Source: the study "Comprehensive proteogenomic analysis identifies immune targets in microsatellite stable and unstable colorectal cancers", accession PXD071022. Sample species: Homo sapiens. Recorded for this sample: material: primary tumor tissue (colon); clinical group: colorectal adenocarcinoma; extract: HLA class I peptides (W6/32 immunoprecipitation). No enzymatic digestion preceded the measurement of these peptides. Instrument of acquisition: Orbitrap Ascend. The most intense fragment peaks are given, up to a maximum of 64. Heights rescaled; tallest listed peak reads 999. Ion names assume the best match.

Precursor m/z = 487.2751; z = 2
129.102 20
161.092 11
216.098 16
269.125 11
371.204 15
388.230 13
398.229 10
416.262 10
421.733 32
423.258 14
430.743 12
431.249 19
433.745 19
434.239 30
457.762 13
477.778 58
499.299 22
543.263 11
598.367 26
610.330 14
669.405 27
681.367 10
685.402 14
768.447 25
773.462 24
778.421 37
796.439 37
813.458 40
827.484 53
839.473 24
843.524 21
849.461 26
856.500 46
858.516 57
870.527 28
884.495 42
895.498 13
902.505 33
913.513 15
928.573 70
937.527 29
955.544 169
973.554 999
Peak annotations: 161.092 y2; 371.204 b3; 398.229 b7-H2O++; 433.745 b8-H2O++; 434.239 b8-NH3++; 499.299 b4; 598.367 b5; 685.402 b6; 796.439 b7-NH3; 813.458 b7; 856.500 a8; 858.516 y8; 884.495 b8
Proposed peptide: DRVKVSQAA
Confidence: probable, 90%
Modified residues: none
Precursor error: +0.4 ppm
Matched intensity: 17%